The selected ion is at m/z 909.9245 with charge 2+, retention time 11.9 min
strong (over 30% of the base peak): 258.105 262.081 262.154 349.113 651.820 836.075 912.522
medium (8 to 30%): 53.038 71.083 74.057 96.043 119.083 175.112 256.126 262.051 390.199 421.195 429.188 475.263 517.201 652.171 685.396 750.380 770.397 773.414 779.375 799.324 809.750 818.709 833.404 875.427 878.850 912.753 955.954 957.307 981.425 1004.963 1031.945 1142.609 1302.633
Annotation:
mz,ion
256.126,internal-SPA
262.081,b2
349.113,b3
517.201,b5
651.820,y12^2
779.375,y15^2
1302.633,y12
Putative peptide: TC(+57.02)SPAPLSQASTDLENK (90%)
Mass error: -6.6 ppm; Explained intensity: 24%; Measured neutral mass: 1817.834 Da; Order taken from the database: T1-C2, P4-A5, P6-K17

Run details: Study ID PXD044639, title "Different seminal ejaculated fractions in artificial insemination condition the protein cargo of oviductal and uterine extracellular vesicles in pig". This sample is of Sus scrofa domesticus origin. Recorded for this sample: strain: Large White x Landrace crossbred sows; time: day 6 after onset of estrus or insemination; method: Agilent 6550 Q-TOF, reversed-phase C18, positive ESI, auto MS/MS. Digestion of the proteins employed trypsin. Dissociation method: CID.